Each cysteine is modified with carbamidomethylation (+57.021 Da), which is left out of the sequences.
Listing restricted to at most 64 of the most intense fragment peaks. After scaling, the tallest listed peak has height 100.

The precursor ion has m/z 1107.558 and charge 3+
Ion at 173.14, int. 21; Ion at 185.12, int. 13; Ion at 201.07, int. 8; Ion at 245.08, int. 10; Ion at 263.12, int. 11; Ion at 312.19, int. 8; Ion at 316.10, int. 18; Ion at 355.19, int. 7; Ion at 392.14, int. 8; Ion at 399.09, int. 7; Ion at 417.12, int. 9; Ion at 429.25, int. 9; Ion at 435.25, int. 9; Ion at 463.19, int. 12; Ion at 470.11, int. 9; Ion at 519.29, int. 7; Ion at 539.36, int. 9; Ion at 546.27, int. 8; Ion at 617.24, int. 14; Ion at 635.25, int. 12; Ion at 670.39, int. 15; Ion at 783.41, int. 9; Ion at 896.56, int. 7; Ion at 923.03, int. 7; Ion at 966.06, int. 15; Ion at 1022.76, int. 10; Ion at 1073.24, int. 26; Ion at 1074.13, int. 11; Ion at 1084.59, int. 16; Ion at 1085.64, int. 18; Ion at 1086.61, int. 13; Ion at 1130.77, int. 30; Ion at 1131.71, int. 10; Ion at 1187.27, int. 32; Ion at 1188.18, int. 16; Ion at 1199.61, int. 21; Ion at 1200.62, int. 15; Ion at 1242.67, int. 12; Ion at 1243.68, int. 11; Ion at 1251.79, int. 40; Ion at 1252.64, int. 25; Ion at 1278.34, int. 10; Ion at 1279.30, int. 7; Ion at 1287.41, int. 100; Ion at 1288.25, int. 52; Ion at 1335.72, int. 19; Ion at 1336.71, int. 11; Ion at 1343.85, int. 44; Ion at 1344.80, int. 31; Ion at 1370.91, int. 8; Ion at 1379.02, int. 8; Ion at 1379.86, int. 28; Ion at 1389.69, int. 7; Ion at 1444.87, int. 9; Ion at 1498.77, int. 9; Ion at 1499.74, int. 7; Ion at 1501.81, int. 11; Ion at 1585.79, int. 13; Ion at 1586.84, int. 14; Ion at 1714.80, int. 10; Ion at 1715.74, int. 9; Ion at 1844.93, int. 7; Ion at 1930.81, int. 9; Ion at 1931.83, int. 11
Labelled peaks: 173.14 b2 | 185.12 y1 | 392.14 y6^2 | 417.12 b4-18 | 435.25 b4 | 539.36 y4 | 546.27 b5-18 | 617.24 b6-18 | 635.25 b6 | 670.39 y5 | 783.41 y6 | 896.56 y7 | 966.06 y16^2 | 1022.76 y17^2 | 1073.24 y18^2 | 1084.59 y9 | 1130.77 y19^2 | 1187.27 y20^2 | 1199.61 y10 | 1200.62 y10 M+1 | 1242.67 y21-18^2 | 1251.79 y21^2 | 1278.34 y22-18^2 | 1287.41 y22^2 | 1335.72 y11 | 1336.71 y11 M+1 | 1343.85 y23^2 | 1370.91 y24-17^2 | 1379.02 y24^2 | 1498.77 y12 | 1499.74 y12 M+1 | 1585.79 y13 | 1586.84 y13 M+1 | 1714.80 y14 | 1715.74 y14 M+1 | 1930.81 y16 | 1931.83 y16 M+1
Peptide: TAFDEAIAELDTLSEESYK(+8)DSTLIMQLLR(+10) - 0.99
Molecular formula: C132[13C]12H232N28[15N]6O52S; Order not shown by the fragments: T1-A2, F3-D4, S14-E15, S21-T22, Q26-L28

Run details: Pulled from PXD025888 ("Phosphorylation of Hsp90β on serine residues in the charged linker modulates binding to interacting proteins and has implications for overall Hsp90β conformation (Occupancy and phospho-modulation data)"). The sample originates from Homo sapiens. Acquired on Orbitrap Fusion. Expect fragment mass errors of up to 0.5 m/z.